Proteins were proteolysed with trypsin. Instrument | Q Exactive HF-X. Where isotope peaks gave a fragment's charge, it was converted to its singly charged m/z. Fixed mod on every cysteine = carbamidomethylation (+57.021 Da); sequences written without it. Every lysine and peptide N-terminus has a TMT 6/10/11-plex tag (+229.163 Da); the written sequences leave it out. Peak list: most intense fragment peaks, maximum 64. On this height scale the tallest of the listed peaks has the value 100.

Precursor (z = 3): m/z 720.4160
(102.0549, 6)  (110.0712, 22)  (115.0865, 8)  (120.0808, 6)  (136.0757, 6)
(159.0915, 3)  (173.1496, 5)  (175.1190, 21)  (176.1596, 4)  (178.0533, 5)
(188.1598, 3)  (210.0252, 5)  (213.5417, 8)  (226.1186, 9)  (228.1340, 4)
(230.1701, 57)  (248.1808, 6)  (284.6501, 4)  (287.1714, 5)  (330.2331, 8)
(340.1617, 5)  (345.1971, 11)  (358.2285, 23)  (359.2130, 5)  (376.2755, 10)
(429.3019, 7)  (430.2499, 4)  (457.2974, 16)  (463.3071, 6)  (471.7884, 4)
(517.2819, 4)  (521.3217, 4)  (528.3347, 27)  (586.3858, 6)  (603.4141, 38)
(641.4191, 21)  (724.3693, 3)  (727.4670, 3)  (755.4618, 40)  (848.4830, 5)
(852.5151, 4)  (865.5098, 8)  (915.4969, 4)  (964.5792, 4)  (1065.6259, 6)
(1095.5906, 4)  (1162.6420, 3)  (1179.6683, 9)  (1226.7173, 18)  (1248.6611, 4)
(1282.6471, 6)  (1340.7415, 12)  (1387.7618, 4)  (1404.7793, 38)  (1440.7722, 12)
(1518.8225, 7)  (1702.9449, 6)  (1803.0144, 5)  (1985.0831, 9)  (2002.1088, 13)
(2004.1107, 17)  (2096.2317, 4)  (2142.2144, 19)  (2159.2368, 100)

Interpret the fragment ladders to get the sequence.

Charge 3+ and m/z 720.4160 put the neutral mass of the precursor at 2158.226 Da.

The y ladder begins at 19.018 (water plus a proton) and is read from the C-terminus:
y1 175.1190: +156.1012 = R
y3 603.4141: +428.2951 = possibly A + K(+229.16)
y5 865.5098: +262.0957 = possibly D + F, or M + M
y6 964.5792: +99.0694 = V
y7 1065.6259: +101.0467 = T
y8 1179.6683: +114.0424 = N
y10 1404.7793: +225.1110 = possibly P + Q
y11 1518.8225: +114.0432 = N
y13 1702.9449: +184.1224 = possibly A + L/I
From: last y ion; to: whole peptide (MH+); difference: 456.29 = possibly A + R, or L/I + N, or Q + V, after taking off the terminal +229.16

b-ion series, N-terminus onward, starting at 1.007 (a proton):
b1 358.2285: +357.2212 = Q with the terminal +229.16
b2 457.2974: +99.0689 = V
b3 528.3347: +71.0373 = A
b4 641.4191: +113.0844 = L/I
b5 755.4618: +114.0427 = N
b6 852.5151: +97.0533 = P

Given the precursor mass, the b ion at 852.5151 and the y ion at 1179.6683 break bonds that are 128.06 apart: Q

Combined: QVALNPQNTV[262.0957][428.2951]R. These steps give only the mass of each gap. Mass does not tell L from I, so L stands for either.

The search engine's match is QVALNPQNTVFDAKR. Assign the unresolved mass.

The gap of 262.0957 is FD, calculated 262.095.
The gap of 428.2951 is AK(+229.16), calculated 428.295.
Peptide mass: 2158.226 Da (calculated).

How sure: 0.99
Fragment annotation:
2159.2368	precursor+
230.1701	whole tag
755.4618	b5+
603.4141	y3+
1404.7793	y10+
528.3347	b3+
358.2285	b1+
641.4191	b4+
175.1190	y1+
457.2974	b2+
1179.6683	y8+
226.1186	int(PQ)
330.2331	a1+
865.5098	y5+
1518.8225	y11+
429.3019	a2+
1065.6259	y7+
120.0808	Imm-F
1702.9449	y13+
586.3858	y3-NH3+
848.4830	y5-NH3+
340.1617	int(NPQ)
964.5792	y6+
1387.7618	y10-NH3+
228.1340	int(LN)
852.5151	b6+
1162.6420	y8-NH3+
727.4670	a5+